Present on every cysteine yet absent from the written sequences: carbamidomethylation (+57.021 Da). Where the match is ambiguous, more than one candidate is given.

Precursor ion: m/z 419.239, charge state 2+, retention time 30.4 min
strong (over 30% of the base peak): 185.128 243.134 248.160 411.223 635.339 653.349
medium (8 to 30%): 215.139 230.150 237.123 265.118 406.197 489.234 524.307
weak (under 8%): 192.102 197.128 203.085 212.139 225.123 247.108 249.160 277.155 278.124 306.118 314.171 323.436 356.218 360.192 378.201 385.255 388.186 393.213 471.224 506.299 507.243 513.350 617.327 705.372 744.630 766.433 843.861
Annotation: 248.160 = y2+ +TK; 411.223 = y3+ +Y; 524.307 = y4+ +L; 653.349 = y5+ +E; 766.433 = y6+ +I; 185.128 = b2+ +AI; 314.171 = b3+ +E; 230.150 = y2-H2O+; 393.213 = y3-H2O+; 506.299 = y4-H2O+; 635.339 = y5-H2O+; 215.139 = IE-CO internal; 225.123 = IE-H2O internal; 237.123 = YT-CO internal; 243.134 = IE internal; 247.108 = YT-H2O internal; 249.160 = LY-CO internal; 265.118 = YT internal; 277.155 = LY internal; 356.218 = IEL internal; 360.192 = LYT-H2O internal; 378.201 = LYT internal; 388.186 = ELY-H2O internal; 406.197 = ELY internal; 507.243 = ELYT internal
What it could be: {"AIELYTK": 0.99}
Calculated monoisotopic mass: 836.4644 Da
Matched intensity: 92%
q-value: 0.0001
Measured neutral mass: 836.463 Da

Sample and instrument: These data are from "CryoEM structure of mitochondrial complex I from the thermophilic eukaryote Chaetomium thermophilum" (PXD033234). Sample origin: Thermochaetoides thermophila. Recorded for this sample: material: purified mitochondrial complex I. The proteins underwent trypsin digestion. Fragmentation was carried out by HCD, with Orbitrap Fusion Lumos as the instrument.